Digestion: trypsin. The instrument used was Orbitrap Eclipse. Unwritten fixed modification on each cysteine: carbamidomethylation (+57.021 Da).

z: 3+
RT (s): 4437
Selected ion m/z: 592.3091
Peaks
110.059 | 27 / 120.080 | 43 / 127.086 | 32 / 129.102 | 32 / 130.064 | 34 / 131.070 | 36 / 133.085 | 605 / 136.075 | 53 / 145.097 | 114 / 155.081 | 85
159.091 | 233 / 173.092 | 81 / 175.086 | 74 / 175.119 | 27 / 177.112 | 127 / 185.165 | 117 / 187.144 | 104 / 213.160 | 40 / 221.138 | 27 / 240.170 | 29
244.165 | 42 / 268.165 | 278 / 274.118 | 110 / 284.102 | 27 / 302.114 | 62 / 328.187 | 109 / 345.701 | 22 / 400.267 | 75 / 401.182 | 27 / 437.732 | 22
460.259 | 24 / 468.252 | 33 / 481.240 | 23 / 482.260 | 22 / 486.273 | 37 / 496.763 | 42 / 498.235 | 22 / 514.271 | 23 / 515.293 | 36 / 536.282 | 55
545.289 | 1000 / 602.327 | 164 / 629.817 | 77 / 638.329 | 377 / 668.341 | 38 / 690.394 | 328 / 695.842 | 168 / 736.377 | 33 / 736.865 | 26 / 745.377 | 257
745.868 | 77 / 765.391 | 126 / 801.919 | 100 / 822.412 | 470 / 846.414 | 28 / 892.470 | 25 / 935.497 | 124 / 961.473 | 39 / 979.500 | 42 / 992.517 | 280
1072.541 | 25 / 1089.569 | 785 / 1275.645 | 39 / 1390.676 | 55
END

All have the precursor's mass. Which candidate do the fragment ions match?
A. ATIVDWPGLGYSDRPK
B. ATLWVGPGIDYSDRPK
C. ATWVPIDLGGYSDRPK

A - ATIVDWPGLGYSDRPK. b and y ions that find a matching peak: 19 for A, 8 for B and 10 for C.

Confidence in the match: 99%
Peak labels: 129.10 (y1-H2O) | 136.08 (imm Y) | 145.10 (a2) | 155.08 (b2-H2O) | 159.09 (imm W) | 173.09 (b2) | 185.17 (internal IV-CO) | 213.16 (internal IV) | 244.17 (y2) | 268.17 (b3-H2O) | 274.12 (internal DW-CO) | 302.11 (internal DW) | 328.19 (internal IVD) | 400.27 (y3) | 401.18 (internal VDW) | 468.25 (y8 2+) | 482.26 (b5-H2O) | 496.76 (y9 2+) | 498.24 (internal VDWP) | 514.27 (internal IVDW) | 515.29 (y4) | 536.28 (y10-H2O 2+) | 545.29 (y10 2+) | 602.33 (y5) | 629.82 (y11-NH3 2+) | 638.33 (y11 2+) | 668.34 (b6-H2O) | 695.84 (y12 2+) | 736.38 (y13-H2O 2+) | 736.87 (y13-NH3 2+) | 745.38 (y13 2+) | 765.39 (y6) | 801.92 (y14 2+) | 822.41 (y7) | 935.50 (y8) | 992.52 (y9) | 1072.54 (y10-NH3) | 1089.57 (y10) | 1275.65 (y11) | 1390.68 (y12)